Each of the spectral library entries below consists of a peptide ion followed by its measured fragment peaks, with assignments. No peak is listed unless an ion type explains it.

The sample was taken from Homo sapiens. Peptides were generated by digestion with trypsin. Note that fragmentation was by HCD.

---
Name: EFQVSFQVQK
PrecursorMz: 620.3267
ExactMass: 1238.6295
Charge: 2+
mz_values: [120.082, 129.104, 147.114, 228.136, 249.126, 257.162, 259.110, 275.173, 276.136, 363.169, 374.243, 387.168, 502.304, 736.407, 835.471]
intensity_values: [43, 14, 16, 9, 12, 8, 16, 13, 17, 9, 29, 63, 11, 100, 32]
ann: ["immonium F", "y1-H2O", "y1", "internal QV", "a2", "y2-H2O", "b2-H2O", "y2", "internal FQ", "internal SFQ", "y3", "b3-H2O", "y4", "y6", "y7"]
Posterior probability: 99%